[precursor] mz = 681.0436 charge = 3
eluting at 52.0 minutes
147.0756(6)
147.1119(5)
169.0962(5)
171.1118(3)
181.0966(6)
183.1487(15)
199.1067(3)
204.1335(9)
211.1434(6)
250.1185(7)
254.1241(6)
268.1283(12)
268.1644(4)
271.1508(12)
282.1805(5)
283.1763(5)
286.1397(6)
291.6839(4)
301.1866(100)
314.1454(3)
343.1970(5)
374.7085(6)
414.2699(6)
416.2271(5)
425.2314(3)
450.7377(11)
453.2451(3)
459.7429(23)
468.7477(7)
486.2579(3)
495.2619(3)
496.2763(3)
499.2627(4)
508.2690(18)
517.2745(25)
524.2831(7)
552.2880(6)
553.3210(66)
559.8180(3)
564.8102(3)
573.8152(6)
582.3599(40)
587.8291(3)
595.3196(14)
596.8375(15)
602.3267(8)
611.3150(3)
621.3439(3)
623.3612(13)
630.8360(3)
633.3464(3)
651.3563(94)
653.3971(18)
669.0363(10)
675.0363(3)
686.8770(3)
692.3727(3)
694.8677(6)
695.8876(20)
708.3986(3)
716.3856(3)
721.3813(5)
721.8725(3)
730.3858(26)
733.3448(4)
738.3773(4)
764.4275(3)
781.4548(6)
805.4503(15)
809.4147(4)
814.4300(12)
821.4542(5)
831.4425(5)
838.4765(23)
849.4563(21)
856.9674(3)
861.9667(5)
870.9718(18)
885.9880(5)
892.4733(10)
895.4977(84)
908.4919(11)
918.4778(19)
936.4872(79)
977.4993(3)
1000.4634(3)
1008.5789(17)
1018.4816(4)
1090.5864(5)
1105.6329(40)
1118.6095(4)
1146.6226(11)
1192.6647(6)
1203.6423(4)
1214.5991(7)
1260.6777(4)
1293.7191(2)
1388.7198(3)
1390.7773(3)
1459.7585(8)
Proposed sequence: NRPPSVPTSPIGGQAPALPGK - 99%
Modified residues: none
Molecular formula: C90H149N27O27
Precursor error: -1.3 ppm
Explained intensity: 88%
Order taken from the database: N1-R2, P3-S5, P16-A17
Matched peaks: y1 (147.11), y2 (204.13), y3 (301.19), y4 (414.27), y6 (582.36), y6++ (291.68), y7 (653.40), y8 (781.45), y9 (838.48), y10 (895.50), y11 (1008.58), y12 (1105.63), y12++ (553.32), y13 (1192.66), y13++ (596.84), y14 (1293.72), y15 (1390.78), y15++ (695.89), y19++ (885.99), b2 (271.15), b5 (552.29), b6 (651.36), b7++ (374.71), b8 (849.46), b8++ (425.23), b9 (936.49), b9++ (468.75), b10++ (517.27), b11 (1146.62), b11++ (573.82), b12 (1203.64), b12++ (602.33), b13 (1260.68), b13++ (630.84), b14 (1388.72), b14++ (694.87), b15 (1459.76), b15++ (730.39), b17++ (814.43), b18++ (870.97), y3-H2O (283.18), y8-NH3 (764.43), y9-NH3 (821.45), y11-NH3++ (496.28), y13-H2O++ (587.83), y15-H2O++ (686.88), b2-NH3 (254.12), b6-H2O (633.35), b8-H2O (831.44), b8-H2O++ (416.23), b9-H2O (918.48), b9-H2O++ (459.74), b10-H2O++ (508.27), b11-H2O++ (564.81), b15-H2O++ (721.38), b15-NH3++ (721.87), b18-H2O++ (861.97), a6 (623.36), a9 (908.49), parent-H2O+++ (675.04), internal-AP (169.10), internal-IG (171.11), internal-PT-H2O (181.10), internal-PI-CO (183.15), internal-PT (199.11), internal-PI (211.14), internal-PTS-H2O (268.13), internal-PIG (268.16), internal-PAL (282.18), internal-PTS (286.14), internal-GGQA (314.15), internal-PIGGQ (453.25), internal-PIGGQA (524.28)

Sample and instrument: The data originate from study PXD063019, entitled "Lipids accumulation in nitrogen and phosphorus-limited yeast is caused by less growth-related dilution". Species in the dataset: Yarrowia lipolytica and Rhodotorula toruloides. Experimental condition: strain: IFO0880; material: cells; method: label-free data-dependent acquisition, Orbitrap Fusion Lumos. Enzyme: trypsin. Fragmentation was carried out by HCD.